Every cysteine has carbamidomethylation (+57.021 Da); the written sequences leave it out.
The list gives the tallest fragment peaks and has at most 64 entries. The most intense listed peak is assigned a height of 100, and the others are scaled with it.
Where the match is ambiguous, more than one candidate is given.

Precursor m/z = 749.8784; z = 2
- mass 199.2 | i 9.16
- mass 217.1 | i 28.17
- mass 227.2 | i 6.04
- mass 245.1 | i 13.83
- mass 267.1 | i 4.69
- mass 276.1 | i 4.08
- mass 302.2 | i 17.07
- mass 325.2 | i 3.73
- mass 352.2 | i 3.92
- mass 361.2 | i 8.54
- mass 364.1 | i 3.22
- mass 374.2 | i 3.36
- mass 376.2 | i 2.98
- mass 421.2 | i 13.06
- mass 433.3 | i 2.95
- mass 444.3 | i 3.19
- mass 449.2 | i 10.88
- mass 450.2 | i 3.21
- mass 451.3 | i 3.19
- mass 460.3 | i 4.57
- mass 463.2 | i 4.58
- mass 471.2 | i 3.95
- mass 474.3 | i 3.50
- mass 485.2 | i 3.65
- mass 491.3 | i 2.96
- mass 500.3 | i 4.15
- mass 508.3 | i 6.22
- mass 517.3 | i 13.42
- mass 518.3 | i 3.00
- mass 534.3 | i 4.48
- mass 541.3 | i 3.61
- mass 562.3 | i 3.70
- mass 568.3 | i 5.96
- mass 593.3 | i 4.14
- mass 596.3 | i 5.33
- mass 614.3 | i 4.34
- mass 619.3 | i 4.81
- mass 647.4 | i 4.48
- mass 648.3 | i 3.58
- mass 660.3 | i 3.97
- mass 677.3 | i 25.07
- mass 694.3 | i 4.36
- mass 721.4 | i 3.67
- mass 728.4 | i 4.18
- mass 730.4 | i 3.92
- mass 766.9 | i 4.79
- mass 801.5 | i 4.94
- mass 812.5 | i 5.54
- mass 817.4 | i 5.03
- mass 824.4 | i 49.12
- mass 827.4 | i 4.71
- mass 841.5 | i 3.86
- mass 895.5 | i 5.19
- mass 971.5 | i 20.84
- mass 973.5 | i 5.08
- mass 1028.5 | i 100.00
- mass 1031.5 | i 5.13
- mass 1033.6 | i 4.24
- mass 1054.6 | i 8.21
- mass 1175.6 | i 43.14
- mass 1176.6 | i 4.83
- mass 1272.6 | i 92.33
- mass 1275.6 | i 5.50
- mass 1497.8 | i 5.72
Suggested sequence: ILPFGFFCGVGER - 0.99
Formula: C71H103N17O17S
Mass error: -1.1 ppm
Share of listed intensity explained: 59%
Bonds covered: 9 of 12
Protein match: Flavin-containing monooxygenase (LOC115592073, A0A671V0K1)
Residues: 279-291
Residues the ladder does not order: G11-R13
Marked peaks:
- mass 199.2 | i 9.16 | id a2
- mass 217.1 | i 28.17 | id unassigned
- mass 227.2 | i 6.04 | id b2
- mass 245.1 | i 13.83 | id unassigned
- mass 267.1 | i 4.69 | id unassigned
- mass 276.1 | i 4.08 | id unassigned
- mass 302.2 | i 17.07 | id unassigned
- mass 325.2 | i 3.73 | id unassigned
- mass 352.2 | i 3.92 | id unassigned
- mass 361.2 | i 8.54 | id y3
- mass 364.1 | i 3.22 | id unassigned
- mass 374.2 | i 3.36 | id unassigned
- mass 376.2 | i 2.98 | id unassigned
- mass 421.2 | i 13.06 | id unassigned
- mass 433.3 | i 2.95 | id unassigned
- mass 444.3 | i 3.19 | id unassigned
- mass 449.2 | i 10.88 | id unassigned
- mass 450.2 | i 3.21 | id unassigned
- mass 451.3 | i 3.19 | id unassigned
- mass 460.3 | i 4.57 | id y4
- mass 463.2 | i 4.58 | id unassigned
- mass 471.2 | i 3.95 | id b4
- mass 474.3 | i 3.50 | id unassigned
- mass 485.2 | i 3.65 | id unassigned
- mass 491.3 | i 2.96 | id unassigned
- mass 500.3 | i 4.15 | id unassigned
- mass 508.3 | i 6.22 | id unassigned
- mass 517.3 | i 13.42 | id y5
- mass 518.3 | i 3.00 | id y5 iso1
- mass 534.3 | i 4.48 | id unassigned
- mass 541.3 | i 3.61 | id unassigned
- mass 562.3 | i 3.70 | id unassigned
- mass 568.3 | i 5.96 | id unassigned
- mass 593.3 | i 4.14 | id unassigned
- mass 596.3 | i 5.33 | id unassigned
- mass 614.3 | i 4.34 | id unassigned
- mass 619.3 | i 4.81 | id unassigned
- mass 647.4 | i 4.48 | id a6
- mass 648.3 | i 3.58 | id unassigned
- mass 660.3 | i 3.97 | id y6-NH3
- mass 677.3 | i 25.07 | id y6
- mass 694.3 | i 4.36 | id unassigned
- mass 721.4 | i 3.67 | id unassigned
- mass 728.4 | i 4.18 | id unassigned
- mass 730.4 | i 3.92 | id unassigned
- mass 766.9 | i 4.79 | id unassigned
- mass 801.5 | i 4.94 | id unassigned
- mass 812.5 | i 5.54 | id unassigned
- mass 817.4 | i 5.03 | id unassigned
- mass 824.4 | i 49.12 | id y7
- mass 827.4 | i 4.71 | id unassigned
- mass 841.5 | i 3.86 | id unassigned
- mass 895.5 | i 5.19 | id unassigned
- mass 971.5 | i 20.84 | id y8
- mass 973.5 | i 5.08 | id unassigned
- mass 1028.5 | i 100.00 | id y9
- mass 1031.5 | i 5.13 | id unassigned
- mass 1033.6 | i 4.24 | id unassigned
- mass 1054.6 | i 8.21 | id unassigned
- mass 1175.6 | i 43.14 | id y10
- mass 1176.6 | i 4.83 | id y10 iso1
- mass 1272.6 | i 92.33 | id y11
- mass 1275.6 | i 5.50 | id unassigned
- mass 1497.8 | i 5.72 | id unassigned

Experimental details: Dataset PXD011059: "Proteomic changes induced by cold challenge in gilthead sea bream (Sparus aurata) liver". The sample originates from Sparus aurata. The protease here was trypsin. Acquisition instrument: Q-Tof Ultima. Fragments were measured at unit resolution, so match them within 0.5 m/z.